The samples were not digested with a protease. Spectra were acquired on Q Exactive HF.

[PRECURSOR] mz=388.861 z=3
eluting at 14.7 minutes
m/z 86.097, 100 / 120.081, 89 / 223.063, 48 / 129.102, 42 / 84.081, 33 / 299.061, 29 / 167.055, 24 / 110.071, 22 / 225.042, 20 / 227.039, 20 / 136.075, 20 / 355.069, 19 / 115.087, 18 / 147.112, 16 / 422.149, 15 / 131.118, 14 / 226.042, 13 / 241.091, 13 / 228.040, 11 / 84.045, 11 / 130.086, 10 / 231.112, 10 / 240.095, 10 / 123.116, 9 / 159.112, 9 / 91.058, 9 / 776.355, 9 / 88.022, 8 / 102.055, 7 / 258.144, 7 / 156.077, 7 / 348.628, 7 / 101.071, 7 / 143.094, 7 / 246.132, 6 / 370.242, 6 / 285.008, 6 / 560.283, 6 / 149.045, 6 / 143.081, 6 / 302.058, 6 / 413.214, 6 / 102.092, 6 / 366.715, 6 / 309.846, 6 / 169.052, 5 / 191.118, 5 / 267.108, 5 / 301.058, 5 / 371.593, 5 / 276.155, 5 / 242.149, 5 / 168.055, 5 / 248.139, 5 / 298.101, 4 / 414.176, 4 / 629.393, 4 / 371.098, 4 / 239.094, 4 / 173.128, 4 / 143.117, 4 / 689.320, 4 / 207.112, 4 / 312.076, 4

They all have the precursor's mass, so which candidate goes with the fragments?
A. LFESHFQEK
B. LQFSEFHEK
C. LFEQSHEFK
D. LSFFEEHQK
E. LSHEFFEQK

The answer is LQFSEFHEK, option B. Per candidate, the matched b and y ions number 2 for A, 8 for B, 2 for C, 1 for D and 1 for E.

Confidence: 99%
Labelled peaks:
147.112 y1
276.155 y2
413.214 y3
207.112 y3²⁺
560.283 y4
689.320 y5
776.355 y6
242.149 b2
129.102 y1-H2O
130.086 y1-NH3
258.144 y2-H2O
414.176 int EFH
84.045 imm(E-H2O)
84.081 imm(K-NH3)
86.097 imm(L/I)
101.071 imm(Q)
102.055 imm(E)
110.071 imm(H)
120.081 imm(F)